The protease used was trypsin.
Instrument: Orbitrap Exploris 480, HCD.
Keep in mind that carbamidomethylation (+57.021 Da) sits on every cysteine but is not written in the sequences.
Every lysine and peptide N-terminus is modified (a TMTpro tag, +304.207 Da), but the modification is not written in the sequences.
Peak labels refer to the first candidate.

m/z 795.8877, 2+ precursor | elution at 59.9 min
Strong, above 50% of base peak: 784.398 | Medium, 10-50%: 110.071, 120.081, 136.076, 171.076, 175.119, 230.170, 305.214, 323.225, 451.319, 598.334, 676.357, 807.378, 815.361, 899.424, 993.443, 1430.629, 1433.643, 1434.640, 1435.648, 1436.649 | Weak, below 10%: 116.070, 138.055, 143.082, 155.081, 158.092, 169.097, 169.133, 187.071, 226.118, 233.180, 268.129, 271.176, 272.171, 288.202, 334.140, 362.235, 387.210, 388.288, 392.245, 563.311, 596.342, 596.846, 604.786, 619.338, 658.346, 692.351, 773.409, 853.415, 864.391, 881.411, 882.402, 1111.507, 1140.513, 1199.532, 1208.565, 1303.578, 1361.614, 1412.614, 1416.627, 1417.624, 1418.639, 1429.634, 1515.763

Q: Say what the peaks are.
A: 175.12 = y1; 288.20 = y2; 598.33 = y4; 784.40 = y6; 899.42 = y7; 1199.53 = y10; 392.25 = b1; 563.31 = b3; 692.35 = b4; 807.38 = b5; 993.44 = b7; 1140.51 = b8; 1303.58 = b9; 158.09 = y1-17; 271.18 = y2-17; 881.41 = y7-18; 882.40 = y7-17; 187.07 = int GE; 334.14 = int GEF; 120.08 = imm. F; 136.08 = imm. Y; 305.21 = whole tag

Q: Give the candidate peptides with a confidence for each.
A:
  SGNEN[Deamidated]GEFYLR (99%)

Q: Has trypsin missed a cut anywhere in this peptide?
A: Zero missed sites.

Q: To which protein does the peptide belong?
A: EGF-containing fibulin-like extracellular matrix protein 1 (EFEMP1, Q12805), residues 430 to 440.

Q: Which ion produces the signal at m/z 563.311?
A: m/z 563.311 corresponds to b3, i.e. the first 3 residues (SGN), charge 1+.